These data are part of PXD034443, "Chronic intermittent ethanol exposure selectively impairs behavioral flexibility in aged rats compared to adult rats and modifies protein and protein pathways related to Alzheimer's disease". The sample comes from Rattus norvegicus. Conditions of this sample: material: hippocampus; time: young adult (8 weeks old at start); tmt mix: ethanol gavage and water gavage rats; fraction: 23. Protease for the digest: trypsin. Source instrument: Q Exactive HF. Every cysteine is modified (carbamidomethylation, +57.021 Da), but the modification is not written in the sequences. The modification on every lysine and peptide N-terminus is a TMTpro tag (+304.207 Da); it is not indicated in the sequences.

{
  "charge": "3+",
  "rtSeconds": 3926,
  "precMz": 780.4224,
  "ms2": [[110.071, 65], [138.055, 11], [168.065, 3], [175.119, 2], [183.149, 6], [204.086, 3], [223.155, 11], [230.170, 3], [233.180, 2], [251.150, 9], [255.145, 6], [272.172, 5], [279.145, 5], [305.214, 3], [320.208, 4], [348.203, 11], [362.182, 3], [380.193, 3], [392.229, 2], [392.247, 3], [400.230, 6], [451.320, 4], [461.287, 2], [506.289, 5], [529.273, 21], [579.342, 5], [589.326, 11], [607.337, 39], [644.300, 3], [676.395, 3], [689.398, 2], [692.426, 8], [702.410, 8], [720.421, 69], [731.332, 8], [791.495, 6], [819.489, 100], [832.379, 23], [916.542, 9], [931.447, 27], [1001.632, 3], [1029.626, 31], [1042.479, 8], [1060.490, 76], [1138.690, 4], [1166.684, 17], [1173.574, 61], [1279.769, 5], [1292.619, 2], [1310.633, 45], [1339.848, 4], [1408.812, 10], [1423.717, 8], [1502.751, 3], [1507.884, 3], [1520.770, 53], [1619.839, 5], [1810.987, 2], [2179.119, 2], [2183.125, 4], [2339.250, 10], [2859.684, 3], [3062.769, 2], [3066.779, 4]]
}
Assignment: SNTLVPIHIEVTSDEQPR
Confidence: almost certain, 99%
Precursor mass error: +0.0 ppm
Intensity explained: 93%
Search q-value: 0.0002
Protein: Sorbin and SH3 domain-containing protein 2 (Sorbs2, O35413)
Position in protein: 668-685
Fragment matches: 175.12 [y1 +R], 272.17 [y2 +P], 400.23 [y3 +Q], 529.27 [y4 +E], 644.30 [y5 +D], 731.33 [y6 +S], 832.38 [y7 +T], 931.45 [y8 +V], 1060.49 [y9 +E], 1173.57 [y10 +I], 1310.63 [y11 +H], 1423.72 [y12 +I], 1520.77 [y13 +P], 1619.84 [y14 +V], 392.25 [b1 +S], 506.29 [b2 +N], 607.34 [b3 +T], 720.42 [b4 +L], 819.49 [b5 +V], 916.54 [b6 +P], 1029.63 [b7 +I], 1166.68 [b8 +H], 1279.77 [b9 +I], 1408.81 [b10 +E], 1507.88 [b11 +V], 1810.99 [b14 +TSD], 255.15 [y2-NH3], 1042.48 [y9-H2O], 1292.62 [y11-H2O], 1502.75 [y13-H2O], 589.33 [b3-H2O], 702.41 [b4-H2O], 579.34 [a3], 692.43 [a4], 791.50 [a5], 1001.63 [a7], 1138.69 [a8], 2339.25 [parent], 223.16 [internal-IH-CO], 251.15 [internal-IH], 348.20 [internal-PIH], 362.18 [internal-HIE-H2O], 380.19 [internal-HIE], 461.29 [internal-PIHI], 689.40 [internal-PIHIEV], 110.07 [imm H], 305.21 [cleaved tag]